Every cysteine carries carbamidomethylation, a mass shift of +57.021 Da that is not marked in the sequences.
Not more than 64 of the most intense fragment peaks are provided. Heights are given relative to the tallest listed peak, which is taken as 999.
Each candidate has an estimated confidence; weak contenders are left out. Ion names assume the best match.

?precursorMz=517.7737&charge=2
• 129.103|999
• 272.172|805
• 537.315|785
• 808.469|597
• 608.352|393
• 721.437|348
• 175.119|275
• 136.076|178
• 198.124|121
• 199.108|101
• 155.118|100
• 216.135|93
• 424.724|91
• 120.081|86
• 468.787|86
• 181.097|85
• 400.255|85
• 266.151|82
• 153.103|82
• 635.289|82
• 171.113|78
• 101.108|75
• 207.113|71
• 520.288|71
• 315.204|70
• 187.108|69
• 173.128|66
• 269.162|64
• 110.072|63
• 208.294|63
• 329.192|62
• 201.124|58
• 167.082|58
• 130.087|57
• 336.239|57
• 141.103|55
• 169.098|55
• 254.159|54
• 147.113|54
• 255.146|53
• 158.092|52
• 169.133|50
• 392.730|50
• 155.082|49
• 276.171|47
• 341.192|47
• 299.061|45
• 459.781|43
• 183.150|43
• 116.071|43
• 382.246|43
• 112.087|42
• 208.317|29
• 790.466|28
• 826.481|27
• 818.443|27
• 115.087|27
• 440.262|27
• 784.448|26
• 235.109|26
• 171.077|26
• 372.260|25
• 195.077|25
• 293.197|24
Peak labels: 175.119 (y1 +R) | 272.172 (y2 +P) | 635.289 (y5 +PVS(+79.97)) | 216.135 (b2 +KS) | 400.255 (b4 +IA) | 158.092 (y1-17) | 254.159 (y2-18) | 255.146 (y2-17) | 341.192 (y3-98) | 440.262 (y4-98) | 537.315 (y5-98) | 269.162 (y5-98^2) | 608.352 (y6-98) | 721.437 (y7-98) | 808.469 (y8-98) | 198.124 (b2-18) | 199.108 (b2-17) | 382.246 (b4-18) | 101.108 (a1) | 372.260 (a4) | 468.787 (precursor-98^2) | 141.103 (internal AP-28) | 169.098 (internal AP) | 173.128 (internal SI-28) | 201.124 (internal SI) | 112.087 (immonium R-17)
Best hit: KSIAPVS(+79.97)PR
Reliability: almost certain
Also possible: n/a
Modified residues: phosphorylation on S7
Precursor error: +0.7 ppm
From protein: Erythromycin esterase (NCU00222, U9W362)
Protein's organism: Neurospora crassa

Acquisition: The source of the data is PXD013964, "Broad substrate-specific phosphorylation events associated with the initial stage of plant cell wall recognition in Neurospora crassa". The biological material was derived from Neurospora crassa. Sample details: strain: FGSC 2489; genotype: wild type; medium: Vogel's salts, pre-grown on 2% sucrose; treatment: D-glucose; dose: 2 mM; time: 2 minute; extract: IMAC phosphopeptide enrichment. Digestion: trypsin. Data were collected on Q Exactive.